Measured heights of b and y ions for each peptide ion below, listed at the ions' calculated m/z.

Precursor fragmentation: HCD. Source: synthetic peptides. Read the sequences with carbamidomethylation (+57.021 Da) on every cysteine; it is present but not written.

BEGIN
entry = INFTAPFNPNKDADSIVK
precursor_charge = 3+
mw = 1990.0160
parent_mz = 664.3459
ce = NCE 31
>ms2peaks
147.113 | 0.29 (y1)
228.134 | 0.73 (b2)
246.181 | 0.33 (y2)
375.203 | 0.11 (b3)
438.245 | 0.08 (y8^2)
446.297 | 0.14 (y4)
543.793 | 0.04 (y10^2)
600.815 | 0.12 (y11^2)
632.361 | 0.04 (y6)
674.349 | 0.07 (y12^2)
722.875 | 1.00 (y13^2)
747.388 | 0.04 (y7)
758.394 | 0.56 (y14^2)
808.918 | 0.37 (y15^2)
873.428 | 0.03 (b16^2)
882.452 | 0.46 (y16^2)
939.473 | 0.19 (y17^2)
1086.579 | 0.28 (y10)
1200.622 | 0.10 (y11)
1444.743 | 0.03 (y13)
END

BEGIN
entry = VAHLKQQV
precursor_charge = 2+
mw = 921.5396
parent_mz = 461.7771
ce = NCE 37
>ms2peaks
118.086 | 0.14 (y1)
171.113 | 0.17 (b2)
246.145 | 0.09 (y2)
308.172 | 1.00 (b3)
339.208 | 0.09 (b6^2)
374.203 | 0.06 (y3)
376.724 | 0.28 (y6^2)
403.238 | 0.07 (b7^2)
412.243 | 0.14 (y7^2)
421.256 | 0.20 (b4)
502.298 | 0.25 (y4)
549.351 | 0.06 (b5)
615.382 | 0.22 (y5)
677.409 | 0.10 (b6)
752.441 | 0.12 (y6)
823.478 | 0.05 (y7)
END

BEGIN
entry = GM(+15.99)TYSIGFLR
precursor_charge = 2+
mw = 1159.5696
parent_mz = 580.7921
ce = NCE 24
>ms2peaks
175.119 | 0.10 (y1)
205.064 | 0.65 (b2)
288.203 | 0.13 (y2)
306.112 | 0.38 (b3)
346.708 | 0.01 (y6^2)
428.240 | 0.01 (y7^2)
435.271 | 0.09 (y3)
469.175 | 0.07 (b4)
478.764 | 0.03 (y8^2)
492.293 | 0.67 (y4)
552.281 | 0.05 (y9^2)
556.207 | 0.04 (b5)
605.377 | 0.27 (y5)
669.291 | 0.04 (b6)
692.409 | 0.88 (y6)
726.313 | 0.01 (b7)
855.472 | 0.54 (y7)
873.381 | 0.01 (b8)
956.520 | 1.00 (y8)
986.465 | 0.01 (b9)
END

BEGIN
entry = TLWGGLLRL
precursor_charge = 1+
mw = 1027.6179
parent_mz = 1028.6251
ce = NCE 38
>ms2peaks
215.139 | 0.47 (b2)
288.203 | 1.00 (y2)
458.240 | 0.65 (b4)
515.261 | 0.56 (b5)
628.345 | 0.35 (b6)
897.531 | 0.85 (b8)
END

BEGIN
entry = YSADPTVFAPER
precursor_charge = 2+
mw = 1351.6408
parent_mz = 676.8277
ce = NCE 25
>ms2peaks
175.119 | 0.02 (y1)
251.103 | 0.30 (b2)
304.162 | 0.01 (y2)
322.140 | 0.03 (b3)
401.214 | 0.17 (y3)
437.167 | 0.46 (b4)
458.748 | 0.39 (y8^2)
472.251 | 0.16 (y4)
516.261 | 0.05 (y9^2)
534.219 | 0.02 (b5)
551.780 | 0.01 (y10^2)
595.296 | 0.02 (y11^2)
619.320 | 0.41 (y5)
635.267 | 0.02 (b6)
718.388 | 0.09 (y6)
734.336 | 0.09 (b7)
819.436 | 0.09 (y7)
881.404 | 0.04 (b8)
916.489 | 1.00 (y8)
952.441 | 0.04 (b9)
1031.516 | 0.19 (y9)
1102.553 | 0.21 (y10)
1189.585 | 0.09 (y11)
END

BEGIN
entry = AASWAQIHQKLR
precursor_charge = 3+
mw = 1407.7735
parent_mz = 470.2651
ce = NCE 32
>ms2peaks
143.081 | 0.34 (b2)
175.119 | 0.38 (y1)
230.114 | 0.07 (b3)
288.203 | 0.09 (y2)
341.211 | 0.14 (y5^2)
397.753 | 0.10 (y6^2)
416.298 | 0.06 (y3)
461.783 | 0.06 (y7^2)
497.301 | 1.00 (y8^2)
544.357 | 0.11 (y4)
590.341 | 0.39 (y9^2)
633.857 | 0.82 (y10^2)
669.375 | 0.22 (y11^2)
681.415 | 0.24 (y5)
794.500 | 0.11 (y6)
922.558 | 0.06 (y7)
993.595 | 0.09 (y8)
END

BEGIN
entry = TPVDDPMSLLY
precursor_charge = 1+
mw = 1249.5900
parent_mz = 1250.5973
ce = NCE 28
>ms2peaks
199.108 | 0.05 (b2)
295.165 | 0.04 (y2)
298.176 | 0.08 (b3)
413.203 | 0.13 (b4)
495.281 | 0.02 (y4)
528.230 | 0.79 (b5)
625.283 | 0.06 (b6)
723.375 | 0.77 (y6)
756.323 | 0.45 (b7)
838.401 | 0.05 (y7)
843.355 | 0.44 (b8)
953.428 | 0.01 (y8)
956.439 | 1.00 (b9)
1069.523 | 0.80 (b10)
1149.550 | 0.05 (y10)
END

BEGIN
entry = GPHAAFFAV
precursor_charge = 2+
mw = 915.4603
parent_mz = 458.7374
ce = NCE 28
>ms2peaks
118.086 | 0.95 (y1)
189.123 | 0.63 (y2)
291.145 | 0.04 (b6^2)
292.140 | 0.07 (b3)
336.192 | 0.03 (y3)
363.178 | 0.13 (b4)
364.679 | 0.08 (b7^2)
400.198 | 0.04 (b8^2)
434.215 | 0.24 (b5)
483.260 | 0.01 (y4)
554.297 | 0.04 (y5)
581.283 | 0.57 (b6)
625.334 | 0.03 (y6)
728.352 | 1.00 (b7)
799.389 | 0.73 (b8)
END

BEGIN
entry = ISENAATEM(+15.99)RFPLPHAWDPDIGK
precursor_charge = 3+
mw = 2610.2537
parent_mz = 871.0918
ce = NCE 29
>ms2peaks
147.113 | 0.17 (y1)
201.123 | 0.18 (b2)
204.134 | 0.28 (y2)
317.218 | 0.29 (y3)
519.754 | 0.07 (y9^2)
529.298 | 1.00 (y5)
568.280 | 0.25 (y10^2)
644.325 | 0.11 (y6)
830.404 | 0.12 (y7)
855.917 | 0.09 (b15^2)
891.436 | 0.09 (b16^2)
898.451 | 0.12 (y15^2)
901.441 | 0.10 (y8)
984.475 | 0.09 (b17^2)
1013.496 | 0.14 (y17^2)
1038.500 | 0.06 (y9)
1041.989 | 0.52 (b18^2)
1049.015 | 0.23 (y18^2)
1084.533 | 0.11 (y19^2)
1090.515 | 0.09 (b19^2)
1135.553 | 0.29 (y10)
1141.555 | 0.11 (y20^2)
1148.029 | 0.18 (b20^2)
1204.571 | 0.09 (b21^2)
1206.076 | 0.08 (y21^2)
1249.592 | 0.14 (y22^2)
1476.715 | 0.24 (b13)
END

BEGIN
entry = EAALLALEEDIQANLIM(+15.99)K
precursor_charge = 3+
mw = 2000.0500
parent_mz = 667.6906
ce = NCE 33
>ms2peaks
147.113 | 1.00 (y1)
201.087 | 0.31 (b2)
272.124 | 0.60 (b3)
294.148 | 0.95 (y2)
385.208 | 0.46 (b4)
407.232 | 0.29 (y3)
498.292 | 0.43 (b5)
520.316 | 0.26 (y4)
569.329 | 0.97 (b6)
634.359 | 0.53 (y5)
682.413 | 0.29 (b7)
705.396 | 0.78 (y6)
811.456 | 0.10 (b8)
833.455 | 0.64 (y7)
946.539 | 0.20 (y8)
1055.526 | 0.11 (b10)
1061.566 | 0.22 (y9)
1190.609 | 0.09 (y10)
END

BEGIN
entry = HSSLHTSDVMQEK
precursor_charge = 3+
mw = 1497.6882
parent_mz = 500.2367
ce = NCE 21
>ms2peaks
147.113 | 0.15 (y1)
225.098 | 0.11 (b2)
276.155 | 0.08 (y2)
281.640 | 1.00 (b5^2)
332.164 | 0.87 (b6^2)
375.680 | 0.24 (b7^2)
404.214 | 0.06 (y3)
418.695 | 0.03 (y7^2)
425.214 | 0.26 (b4)
433.194 | 0.49 (b8^2)
469.218 | 0.32 (y8^2)
482.728 | 0.29 (b9^2)
535.254 | 0.18 (y4)
537.748 | 0.15 (y9^2)
548.248 | 0.13 (b10^2)
562.273 | 0.31 (b5)
612.277 | 0.26 (b11^2)
634.323 | 0.23 (y5)
637.806 | 0.20 (y11^2)
663.321 | 0.04 (b6)
676.799 | 0.27 (b12^2)
681.322 | 0.60 (y12^2)
749.350 | 0.31 (y6)
750.353 | 0.07 (b7)
836.382 | 0.59 (y7)
937.430 | 0.42 (y8)
1095.489 | 0.04 (b10)
END

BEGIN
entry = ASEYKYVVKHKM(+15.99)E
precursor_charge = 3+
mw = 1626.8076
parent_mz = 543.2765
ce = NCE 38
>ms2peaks
148.060 | 0.31 (y1)
159.076 | 0.81 (b2)
280.628 | 0.25 (y4^2)
288.119 | 0.25 (b3)
295.096 | 0.58 (y2)
344.676 | 0.15 (y5^2)
394.210 | 0.08 (y6^2)
421.208 | 0.07 (b7^2)
423.191 | 0.68 (y3)
443.744 | 0.07 (y7^2)
451.182 | 0.14 (b4)
525.276 | 0.23 (y8^2)
560.250 | 1.00 (y4)
589.324 | 0.41 (y9^2)
603.319 | 0.02 (b10^2)
667.367 | 0.06 (b11^2)
670.855 | 0.39 (y10^2)
688.345 | 0.55 (y5)
735.376 | 0.13 (y11^2)
742.341 | 0.31 (b6)
778.893 | 0.20 (y12^2)
787.413 | 0.41 (y6)
841.409 | 0.18 (b7)
886.482 | 0.31 (y7)
940.477 | 0.05 (b8)
1049.545 | 0.35 (y8)
1177.640 | 0.06 (y9)
END

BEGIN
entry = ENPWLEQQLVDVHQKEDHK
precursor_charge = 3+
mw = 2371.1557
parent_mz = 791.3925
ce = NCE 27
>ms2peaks
147.113 | 0.12 (y1)
244.093 | 0.15 (b2)
284.172 | 0.26 (y2)
510.765 | 0.15 (y8^2)
738.384 | 0.10 (y12^2)
769.352 | 0.16 (b6)
784.395 | 0.13 (y6)
866.934 | 0.63 (y14^2)
921.454 | 0.15 (y7)
923.476 | 1.00 (y15^2)
1016.516 | 0.28 (y16^2)
1020.522 | 0.13 (y8)
1065.042 | 0.61 (y17^2)
1234.617 | 0.11 (y10)
END